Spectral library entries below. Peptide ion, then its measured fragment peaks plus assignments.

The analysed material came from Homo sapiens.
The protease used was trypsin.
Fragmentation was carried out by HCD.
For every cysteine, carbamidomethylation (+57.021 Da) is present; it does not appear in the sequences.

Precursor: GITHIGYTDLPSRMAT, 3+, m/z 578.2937
(102.055 2) <y1-H2O>
(106.497 2)
(110.072 7) <imm. H>
(120.066 7) <y1>
(120.080 4)
(129.102 5)
(130.086 2)
(136.076 10) <imm. Y>
(143.118 10) <a2>
(147.112 2)
(171.112 3) <b2>
(201.123 3)
(215.140 2) <internal IT>
(217.082 4) <internal TD>
(223.156 1) <internal HI-CO>
(239.113 3) <internal TH>
(243.134 2)
(251.150 2) <internal HI>
(258.141 3)
(272.140 3)
(281.144 2)
(322.663 2) <y6-H2O++>
(324.167 2)
(331.668 34) <y6++>
(341.192 4) <internal PSR>
(352.198 3) <internal ITH>
(357.701 2)
(381.225 2) <a4>
(388.210 1) <y7++>
(391.209 2) <b4-H2O>
(409.219 11) <b4>
(455.206 1)
(470.728 2) <b9-H2O++>
(472.236 2) <internal PSRM>
(478.241 2) <y4>
(479.735 2) <b9++>
(494.308 6) <a5>
(515.275 2)
(517.785 1)
(522.303 14) <b5>
(543.271 6) <internal PSRMA>
(565.275 14) <y5>
(600.329 7)
(629.304 1)
(644.316 4) <y6-H2O>
(662.328 100) <y6>
(687.310 3)
(706.367 2) <b13++>
(714.391 2) <a7>
(742.388 9) <b7>
(770.337 2)
(775.410 4) <y7>
(788.356 7)
(820.439 2)
(825.418 3) <b8-H2O>
(826.445 3)
(843.435 2) <b8>
(890.434 3) <y8>
(914.419 3)
(940.448 5) <b9-H2O>
(958.461 39) <b9>
(1043.542 2)
(1071.546 5) <b10>
(1092.496 1)
Match probability: 99%

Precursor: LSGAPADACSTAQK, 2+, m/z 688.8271
(102.055 10)
(110.071 10)
(119.282 6)
(127.390 5)
(129.102 28) <y1-H2O>
(130.086 12) <y1-NH3>
(136.075 7)
(141.102 9) <internal AP-CO>
(141.682 5)
(147.112 17) <y1>
(153.065 8)
(169.096 10) <internal AP>
(171.076 13)
(171.245 6)
(173.128 6) <a2>
(178.053 12)
(201.123 13) <b2>
(209.055 6)
(210.025 7)
(216.097 14) <internal SGA>
(227.137 8)
(234.145 8)
(240.133 43) <b3-H2O>
(258.145 51) <b3>
(284.123 10) <internal PAD>
(286.099 6)
(301.185 29) <a4>
(329.182 17) <b4>
(346.210 8) <y3>
(383.157 10)
(444.736 7)
(466.647 7)
(524.739 85) <y10++>
(560.257 8) <y11++>
(622.297 6)
(675.638 8)
(681.644 9)
(694.315 10) <y6>
(765.351 18) <y7>
(790.359 8)
(822.861 14)
(873.392 9)
(880.377 23) <y8>
(951.411 20) <y9>
(1048.466 100) <y10>
Match probability: 99%

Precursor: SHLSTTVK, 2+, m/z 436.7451
(101.071 4)
(102.055 8)
(110.071 25) <imm. H>
(120.081 8)
(129.066 6)
(129.102 53) <y1-H2O>
(130.086 39) <y1-NH3>
(136.075 20)
(143.118 5)
(147.113 53) <y1>
(152.082 7)
(157.097 6)
(157.134 4)
(166.061 4)
(167.092 6)
(169.097 6)
(173.129 6) <internal LS-CO>
(179.092 4)
(180.077 4)
(180.102 9)
(183.149 4)
(185.164 4)
(195.088 9)
(197.103 19) <a2>
(197.128 11)
(201.123 6) <internal LS>
(204.134 5)
(207.087 6) <b2-H2O>
(208.072 19)
(210.949 4)
(215.138 6)
(225.075 5)
(225.098 100) <b2>
(234.144 6)
(240.134 4)
(246.182 9) <y2>
(251.150 4) <internal HL>
(258.143 4)
(272.124 4)
(291.165 5)
(338.181 21) <b3>
(347.228 6) <y3>
(385.208 8)
(389.211 5)
(390.235 6)
(393.229 36) <y7++>
(419.224 5)
(448.272 4) <y4>
(455.714 4)
(466.268 4)
(484.274 4)
(490.252 6)
(501.745 7)
(508.249 4) <b5-H2O>
(535.307 25) <y5>
(553.297 6)
(564.263 5)
(591.286 14)
(609.298 16) <b6-H2O>
(627.303 6) <b6>
(630.378 7) <y6-H2O>
(646.361 5)
(648.392 63) <y6>
(708.365 4) <b7-H2O>
Match probability: 99%

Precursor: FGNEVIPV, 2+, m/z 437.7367
(104.107 2)
(118.087 1) <y1>
(120.081 10) <imm. F>
(129.102 3)
(136.076 1)
(146.063 2)
(147.113 2)
(169.133 4)
(172.071 2) <internal GN>
(183.149 2) <internal IP-CO>
(184.074 2)
(187.144 3)
(201.123 1) <internal EV-CO>
(205.098 1) <b2>
(211.142 1) <internal IP>
(215.139 100) <y2>
(226.081 2) <internal NE-H2O>
(229.117 2) <internal EV>
(244.093 5) <internal NE>
(261.159 1)
(281.112 1)
(284.085 1)
(287.210 2)
(301.114 5) <internal GNE>
(319.139 6) <b3>
(325.150 3) <internal NEV-H2O>
(328.225 2) <y3>
(343.161 5) <internal NEV>
(355.160 3)
(365.144 1)
(372.185 1)
(383.154 5)
(385.149 2)
(387.202 1)
(400.183 5) <internal GNEV>
(420.190 3) <a4>
(427.157 1)
(430.170 1) <b4-H2O>
(431.154 3) <b4-NH3>
(448.181 12) <b4>
(484.222 2)
(496.233 1)
(502.228 10)
(512.215 2)
(516.244 2)
(519.255 5) <a5>
(529.235 1) <b5-H2O>
(530.223 3) <b5-NH3>
(547.250 6) <b5>
(548.245 1)
(561.263 1)
(615.311 3)
(643.308 2) <b6-NH3>
(660.323 1) <b6>
Match probability: 99%

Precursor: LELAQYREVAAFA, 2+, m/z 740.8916
(101.071 4) <imm. Q>
(102.055 6) <imm. E>
(103.055 4)
(110.071 6)
(120.081 100) <imm. F>
(129.102 11)
(130.086 4)
(136.075 8) <imm. Y>
(138.298 3)
(147.112 7)
(155.081 3)
(157.133 4) <internal LA-CO>
(171.076 6)
(173.128 19)
(185.128 6) <internal LA>
(191.117 15)
(197.128 3)
(201.123 11)
(215.139 22) <a2>
(219.112 11) <y2-H2O>
(237.123 41) <y2>
(242.113 3)
(243.134 43) <b2>
(299.063 5)
(301.186 5)
(314.170 4) <internal ELA>
(356.218 9) <b3>
(466.251 3)
(495.256 4)
(502.264 8) <b8++>
(530.775 6)
(537.798 10)
(551.309 3)
(551.794 5) <b9++>
(587.313 5) <b10++>
(648.302 6)
(747.371 4)
(761.389 4)
(763.411 5) <y7>
(764.432 4)
(765.429 6)
(818.411 7)
(850.466 3)
(860.456 4)
(889.447 6)
(926.468 8) <y8>
(931.500 5)
(1002.534 10)
(1003.523 13) <b8>
(1022.571 7)
(1054.531 12) <y9>
(1060.533 6)
(1074.585 8)
(1102.592 11) <b9>
(1103.573 4)
(1125.569 15) <y10>
(1131.575 8)
(1145.626 8) <a10>
(1150.630 5)
(1173.626 20) <b10>
(1216.669 18) <a11>
(1238.653 16) <y11>
(1244.662 56) <b11>
(1279.673 5)
Match probability: 99%

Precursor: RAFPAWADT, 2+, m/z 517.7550
(101.071 5)
(102.055 12) <y1-H2O>
(110.071 7)
(115.087 3)
(116.071 9)
(120.066 42) <y1>
(120.080 19) <imm. F>
(129.102 16)
(130.050 13)
(130.065 36)
(130.086 4)
(136.075 8)
(141.066 5)
(143.082 6)
(147.113 5)
(157.133 4)
(159.077 6) <internal AD-CO>
(159.091 72) <imm. W>
(161.092 7)
(169.097 3) <internal PA>
(171.076 5)
(187.071 13) <internal AD>
(187.087 17)
(189.087 9)
(199.071 5)
(201.123 8)
(217.082 76) <y2-H2O>
(233.164 5)
(235.092 33) <y2>
(236.637 3) <b4++>
(244.092 3)
(247.107 6)
(258.123 5) <internal AW>
(265.121 3)
(275.102 4)
(288.118 25) <y3-H2O>
(306.666 4)
(347.219 9) <a3>
(351.198 3)
(355.174 5) <internal PAW>
(356.123 6)
(365.194 8) <b6++>
(373.149 6) <internal WAD>
(375.213 22) <b3>
(403.161 3)
(515.308 22) <a5>
(541.236 4) <internal PAWAD>
(543.303 100) <b5>
(600.336 4)
(606.019 4)
(606.361 5)
(612.324 6)
(643.369 9)
(671.362 18)
(683.349 3)
(701.386 37) <a6>
(729.382 58) <b6>
(751.921 3)
(772.424 51) <a7>
(800.419 39) <b7>
(808.466 10)
(843.462 4)
(898.412 3) <b8-NH3>
(915.445 30) <b8>
Match probability: 99%